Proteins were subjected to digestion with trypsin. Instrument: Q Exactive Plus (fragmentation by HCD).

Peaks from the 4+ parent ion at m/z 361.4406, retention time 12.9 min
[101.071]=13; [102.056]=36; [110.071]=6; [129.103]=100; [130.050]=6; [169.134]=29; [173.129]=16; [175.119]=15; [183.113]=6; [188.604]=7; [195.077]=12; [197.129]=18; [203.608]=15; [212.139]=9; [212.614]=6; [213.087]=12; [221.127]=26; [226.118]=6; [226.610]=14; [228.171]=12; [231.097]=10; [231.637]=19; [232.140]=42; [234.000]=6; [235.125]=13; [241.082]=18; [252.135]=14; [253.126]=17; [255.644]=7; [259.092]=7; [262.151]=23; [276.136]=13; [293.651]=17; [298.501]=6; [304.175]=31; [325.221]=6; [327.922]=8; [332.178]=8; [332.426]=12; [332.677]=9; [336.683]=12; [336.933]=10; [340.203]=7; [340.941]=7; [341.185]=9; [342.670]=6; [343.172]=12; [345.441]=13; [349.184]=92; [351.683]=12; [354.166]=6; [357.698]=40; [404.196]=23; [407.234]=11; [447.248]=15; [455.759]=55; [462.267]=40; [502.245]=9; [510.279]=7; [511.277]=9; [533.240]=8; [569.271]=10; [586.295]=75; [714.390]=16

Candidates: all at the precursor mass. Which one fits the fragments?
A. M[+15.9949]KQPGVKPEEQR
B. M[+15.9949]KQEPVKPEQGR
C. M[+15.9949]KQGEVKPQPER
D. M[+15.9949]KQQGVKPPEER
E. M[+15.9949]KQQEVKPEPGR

Which one? B, M[+15.9949]KQEPVKPEQGR.

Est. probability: 99%
Annotated peaks: 101.071 is Imm-Q, 102.056 is Imm-E, 169.134 is internal PV-CO, 175.119 is y1, 197.129 is internal PV, 212.139 is b2-CH4SO, 228.171 is internal VK, 232.140 is y2, 276.136 is b2, 293.651 is y5 2+, 304.175 is y8 3+, 325.221 is internal PVK, 343.172 is y3-NH3, 345.441 is parent-CH4SO 4+, 349.184 is y6-NH3 2+, 357.698 is y6 2+, 404.196 is b3, 407.234 is y7 2+, 447.248 is y8-NH3 2+, 455.759 is y8 2+, 511.277 is y9-H2O 2+, 533.240 is b4, 569.271 is y5-NH3, 586.295 is y5, 714.390 is y6